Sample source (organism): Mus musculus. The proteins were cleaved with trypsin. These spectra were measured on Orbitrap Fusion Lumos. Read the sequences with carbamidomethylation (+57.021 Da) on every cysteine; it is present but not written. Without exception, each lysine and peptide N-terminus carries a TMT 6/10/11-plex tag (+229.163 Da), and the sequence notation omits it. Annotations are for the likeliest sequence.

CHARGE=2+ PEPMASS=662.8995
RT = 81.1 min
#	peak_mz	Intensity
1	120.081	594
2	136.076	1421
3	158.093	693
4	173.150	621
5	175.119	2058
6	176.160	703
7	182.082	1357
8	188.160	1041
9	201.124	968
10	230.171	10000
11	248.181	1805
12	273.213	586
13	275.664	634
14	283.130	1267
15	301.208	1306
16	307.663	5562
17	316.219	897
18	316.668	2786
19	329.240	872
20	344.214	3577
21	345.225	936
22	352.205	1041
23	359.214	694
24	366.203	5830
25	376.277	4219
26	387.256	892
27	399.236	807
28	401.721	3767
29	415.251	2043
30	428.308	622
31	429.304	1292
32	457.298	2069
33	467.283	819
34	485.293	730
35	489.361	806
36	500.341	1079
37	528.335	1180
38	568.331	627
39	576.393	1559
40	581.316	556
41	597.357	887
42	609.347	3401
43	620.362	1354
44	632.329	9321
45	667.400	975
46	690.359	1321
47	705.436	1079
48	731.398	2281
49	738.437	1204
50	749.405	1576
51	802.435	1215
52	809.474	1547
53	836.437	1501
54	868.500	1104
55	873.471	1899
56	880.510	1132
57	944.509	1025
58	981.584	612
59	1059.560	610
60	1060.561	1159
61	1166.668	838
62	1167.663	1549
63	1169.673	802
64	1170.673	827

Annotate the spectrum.
376.277 y1 +K | 489.361 y2 +I | 576.393 y3 +S | 705.436 y4 +E | 868.500 y5 +Y | 981.584 y6 +L | 344.214 b1 +N | 457.298 b2 +L | 620.362 b3 +Y | 749.405 b4 +E | 836.437 b5 +S | 731.398 b4-H2O | 316.219 a1 | 429.304 a2 | 136.076 immonium Y | 230.171 intact tag

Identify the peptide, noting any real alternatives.
NLYESIK
Confidence: 99%

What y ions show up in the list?
y1, y2, y3, y4, y5 and y6.

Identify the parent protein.
Cytohesin-1 (Cyth1, Q9QX11), residues 234 to 240; the same sequence is also encoded elsewhere (other genes: 2).

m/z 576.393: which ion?
The peak at m/z 576.393 is y3: the last 3 residues (SIK), charge 1+.

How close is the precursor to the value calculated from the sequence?
We calculate m/z 662.8975, so the error is +3.1 ppm.